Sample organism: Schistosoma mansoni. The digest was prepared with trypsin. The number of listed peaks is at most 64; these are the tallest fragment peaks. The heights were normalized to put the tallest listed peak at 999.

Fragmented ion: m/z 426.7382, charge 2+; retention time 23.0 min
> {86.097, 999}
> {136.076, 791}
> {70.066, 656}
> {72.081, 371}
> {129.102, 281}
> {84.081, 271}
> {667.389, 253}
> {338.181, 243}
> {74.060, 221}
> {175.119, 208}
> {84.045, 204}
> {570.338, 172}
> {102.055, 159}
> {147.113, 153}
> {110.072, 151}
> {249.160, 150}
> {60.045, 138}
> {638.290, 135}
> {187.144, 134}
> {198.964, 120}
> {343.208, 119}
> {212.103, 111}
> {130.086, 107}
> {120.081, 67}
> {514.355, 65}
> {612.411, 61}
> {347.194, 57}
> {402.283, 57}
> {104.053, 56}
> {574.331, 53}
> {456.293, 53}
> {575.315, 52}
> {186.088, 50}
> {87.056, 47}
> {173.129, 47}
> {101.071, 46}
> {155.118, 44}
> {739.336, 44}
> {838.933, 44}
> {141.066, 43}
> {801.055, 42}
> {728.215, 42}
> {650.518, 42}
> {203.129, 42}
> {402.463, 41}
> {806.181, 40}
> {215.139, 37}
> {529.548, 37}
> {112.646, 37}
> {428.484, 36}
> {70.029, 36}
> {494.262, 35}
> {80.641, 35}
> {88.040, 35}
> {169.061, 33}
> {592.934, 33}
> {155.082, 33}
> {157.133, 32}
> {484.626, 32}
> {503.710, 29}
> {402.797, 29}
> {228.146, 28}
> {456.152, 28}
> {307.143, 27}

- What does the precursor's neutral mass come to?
  851.462 Da, found by subtracting 1.00728 from the m/z and multiplying the difference by 2.

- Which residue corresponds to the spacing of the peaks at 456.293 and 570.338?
  With a residue mass of 114.043, asparagine (N) matches the gap of 114.045.

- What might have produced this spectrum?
  ANPNLPAR
ID confidence: 0.99

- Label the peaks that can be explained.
  175.119: y(1) +R; 343.208: y(3) +PA; 456.293: y(4) +L; 570.338: y(5) +N; 667.389: y(6) +P; 186.088: b(2) +AN; 228.146: y(2)-H2O; 169.061: b(2)-NH3; 70.066: Imm-P; 86.097: Imm-L/I; 87.056: Imm-N

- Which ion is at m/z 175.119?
  m/z 175.119, ion y(1), the last residue (R), charge 1+.